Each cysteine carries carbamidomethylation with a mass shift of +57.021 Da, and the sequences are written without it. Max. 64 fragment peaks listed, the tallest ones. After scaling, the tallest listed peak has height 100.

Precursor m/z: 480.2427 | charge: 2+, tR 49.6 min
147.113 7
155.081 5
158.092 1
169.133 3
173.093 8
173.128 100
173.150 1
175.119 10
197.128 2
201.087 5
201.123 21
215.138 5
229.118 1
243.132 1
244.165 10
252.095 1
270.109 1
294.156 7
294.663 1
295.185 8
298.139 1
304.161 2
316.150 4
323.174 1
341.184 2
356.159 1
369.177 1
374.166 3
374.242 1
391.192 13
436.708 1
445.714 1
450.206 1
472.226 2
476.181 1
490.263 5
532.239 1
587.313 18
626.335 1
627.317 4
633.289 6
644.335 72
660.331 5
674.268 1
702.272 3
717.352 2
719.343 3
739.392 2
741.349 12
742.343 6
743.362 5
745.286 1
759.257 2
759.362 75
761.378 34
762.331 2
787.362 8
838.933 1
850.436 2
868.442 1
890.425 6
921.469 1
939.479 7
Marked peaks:
ion	m/z
y1 +R	175.119
y2 +E	304.161
y3 +S	391.192
y4 +V	490.263
y5 +P	587.313
y6 +G	644.335
y7 +D	759.362
b2 +SL	201.123
b3 +D	316.150
y1-NH3	158.092
y3-NH3	374.166
y7-H2O	741.349
y7-NH3	742.343
b3-H2O	298.139
a2	173.128
internal GP	155.081
internal PV-CO	169.133
internal PV	197.128
internal LD	229.118
internal DGP	270.109
internal GPVS	341.184
internal DGPV	369.177
Best match: SLDGPVSER
Probability correct: 99%
Mass error: -1.2 ppm | Protein match: Gamma-glutamylcyclotransferase (B9G79_12025, A0A1Z3N9T7) | Species: Bdellovibrio bacteriovorus | Measured neutral mass: 958.471 Da | Order taken from the database: S1-L2

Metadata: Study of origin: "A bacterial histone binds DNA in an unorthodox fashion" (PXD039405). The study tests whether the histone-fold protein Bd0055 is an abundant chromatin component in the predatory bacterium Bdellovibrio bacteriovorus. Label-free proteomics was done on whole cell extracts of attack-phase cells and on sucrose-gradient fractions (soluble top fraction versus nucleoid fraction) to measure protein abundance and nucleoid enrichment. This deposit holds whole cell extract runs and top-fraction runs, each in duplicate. Experimental condition: organism: Bdellovibrio bacteriovorus; material: cells; extract: whole cell extract; method: Q Exactive, HCD, 120 min gradient. Proteins were digested with trypsin. MS/MS fragmentation: HCD.